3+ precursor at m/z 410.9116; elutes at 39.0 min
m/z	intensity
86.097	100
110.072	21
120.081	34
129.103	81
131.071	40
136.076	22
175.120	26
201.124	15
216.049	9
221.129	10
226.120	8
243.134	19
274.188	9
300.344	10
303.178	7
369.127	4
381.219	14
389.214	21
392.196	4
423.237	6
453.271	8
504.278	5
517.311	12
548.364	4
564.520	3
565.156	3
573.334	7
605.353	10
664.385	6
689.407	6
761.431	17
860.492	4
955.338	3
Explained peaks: y1 175.12, y3 389.21, y4 517.31, y5 664.39, y6 761.43, y6^2 381.22, y7 860.49, b4-NH3 453.27, int(IE) 243.13, immonium L/I 86.10, immonium F 120.08
Leading candidate: KIEVPFKVDR
ID confidence: secure
PTMs: none
Backbone bonds with an ion: 6 of 9
Source protein: Coatomer alpha subunit, putative (PF3D7_0606700, C6KSR5)
Residues: 634-643
Taxon: Plasmodium falciparum
Residues the ladder does not order: K1-E3, V8-D9

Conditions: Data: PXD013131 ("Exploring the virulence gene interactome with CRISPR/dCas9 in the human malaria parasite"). Origin (species): Plasmodium falciparum 3D7. Sample details: strain: 3D7. The proteins had been digested by trypsin. Instrument used: Q Exactive HF-X. Fragmentation used: HCD.